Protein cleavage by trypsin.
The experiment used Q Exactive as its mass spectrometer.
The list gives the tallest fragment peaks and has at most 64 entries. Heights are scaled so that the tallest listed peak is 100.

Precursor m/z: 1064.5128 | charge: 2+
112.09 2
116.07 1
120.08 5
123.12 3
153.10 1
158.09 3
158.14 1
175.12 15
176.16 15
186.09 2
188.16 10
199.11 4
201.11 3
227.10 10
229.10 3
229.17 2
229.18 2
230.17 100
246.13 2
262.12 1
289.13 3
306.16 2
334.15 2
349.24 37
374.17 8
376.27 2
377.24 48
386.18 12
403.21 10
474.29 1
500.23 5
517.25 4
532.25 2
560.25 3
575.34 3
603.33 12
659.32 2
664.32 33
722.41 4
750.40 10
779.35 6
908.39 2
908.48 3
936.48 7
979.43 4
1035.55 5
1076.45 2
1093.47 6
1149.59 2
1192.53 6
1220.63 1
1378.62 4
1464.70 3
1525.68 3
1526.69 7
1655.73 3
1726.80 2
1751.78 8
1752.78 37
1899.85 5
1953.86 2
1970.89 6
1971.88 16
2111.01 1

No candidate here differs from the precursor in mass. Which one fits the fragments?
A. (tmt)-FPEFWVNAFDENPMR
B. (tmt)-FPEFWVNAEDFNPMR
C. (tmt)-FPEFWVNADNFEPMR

The answer is B. b and y ions matched in the spectrum: 19 for A, 22 for B and 19 for C.

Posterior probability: 0.99
Ion assignments: 175.12 y1, 306.16 y2, 403.21 y3, 517.25 y4, 664.32 y5, 779.35 y6, 908.39 y7, 979.43 y8, 1093.47 y9, 1192.53 y10, 1378.62 y11, 1525.68 y12, 1751.78 y14, 377.24 b1, 474.29 b2, 603.33 b3, 750.40 b4, 936.48 b5, 1035.55 b6, 1149.59 b7, 1220.63 b8, 1464.70 b10, 158.09 y1-NH3, 289.13 y2-NH3, 386.18 y3-NH3, 500.23 y4-NH3, 1076.45 y9-NH3, 349.24 a1, 575.34 a3, 722.41 a4, 908.48 a5, 186.09 internal NA, 199.11 internal PE-CO, 201.11 internal PM-CO, 227.10 internal PE, 229.10 internal PM, 262.12 internal FN, 334.15 internal FW, 374.17 internal PEF, 560.25 internal PEFW, 659.32 internal PEFWV, 112.09 immonium R-NH3, 120.08 immonium F, 230.17 tag ion